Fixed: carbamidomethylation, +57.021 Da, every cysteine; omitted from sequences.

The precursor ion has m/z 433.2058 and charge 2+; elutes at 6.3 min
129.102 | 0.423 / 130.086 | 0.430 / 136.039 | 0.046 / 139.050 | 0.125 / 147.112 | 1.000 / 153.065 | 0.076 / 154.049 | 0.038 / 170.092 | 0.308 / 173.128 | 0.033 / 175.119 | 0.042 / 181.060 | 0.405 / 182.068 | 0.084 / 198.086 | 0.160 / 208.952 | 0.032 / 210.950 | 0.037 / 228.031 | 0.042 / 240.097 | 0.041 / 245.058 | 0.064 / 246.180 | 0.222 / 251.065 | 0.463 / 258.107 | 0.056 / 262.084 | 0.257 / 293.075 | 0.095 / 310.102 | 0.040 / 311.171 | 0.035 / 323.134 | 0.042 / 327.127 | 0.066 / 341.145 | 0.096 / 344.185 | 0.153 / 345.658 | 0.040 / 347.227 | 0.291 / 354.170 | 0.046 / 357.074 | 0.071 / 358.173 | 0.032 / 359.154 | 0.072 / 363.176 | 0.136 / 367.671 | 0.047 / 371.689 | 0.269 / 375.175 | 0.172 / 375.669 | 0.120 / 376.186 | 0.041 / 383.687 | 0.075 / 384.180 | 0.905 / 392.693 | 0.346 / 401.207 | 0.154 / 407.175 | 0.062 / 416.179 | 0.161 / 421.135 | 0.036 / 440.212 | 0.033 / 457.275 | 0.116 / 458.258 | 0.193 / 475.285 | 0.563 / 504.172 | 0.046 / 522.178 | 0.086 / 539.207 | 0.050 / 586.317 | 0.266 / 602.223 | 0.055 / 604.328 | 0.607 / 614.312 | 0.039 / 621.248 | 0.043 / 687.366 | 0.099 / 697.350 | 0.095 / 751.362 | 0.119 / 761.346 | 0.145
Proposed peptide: NM(ox)EQTVK, probability 0.99
Modified residues: oxidation on M2 | Formula: C34H60N10O14S | Theoretical neutral mass: 864.4011 Da | Error: -4.7 ppm | Share of listed intensity explained: 53%
Peak annotations:
y1-H2O: 129.102
y1-NH3: 130.086
y1: 147.112
b2-CH4SO: 198.086
int EQ-H2O: 240.097
b2-NH3: 245.058
y2: 246.180
int EQ: 258.107
b2: 262.084
b3-CH4SO: 327.127
int EQT-H2O: 341.145
y6-CH4SO++: 344.185
y3: 347.227
int EQT: 359.154
y6-NH3++: 367.671
y6++: 376.186
precursor-CH4SO++: 401.207
y4-H2O: 457.275
y4-NH3: 458.258
y4: 475.285
y5-H2O: 586.317
b5-H2O: 602.223
y5: 604.328
y6-CH4SO: 687.366
y6: 751.362

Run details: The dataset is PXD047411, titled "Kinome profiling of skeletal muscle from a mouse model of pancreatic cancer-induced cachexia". The sample material stems from Mus musculus. Recorded for this sample: strain: C57BL/6J; material: quadriceps muscle; extract: multiplexed kinase inhibitor bead enrichment. Proteolytic enzyme: trypsin. Which instrument and fragmentation? Q Exactive HF and HCD.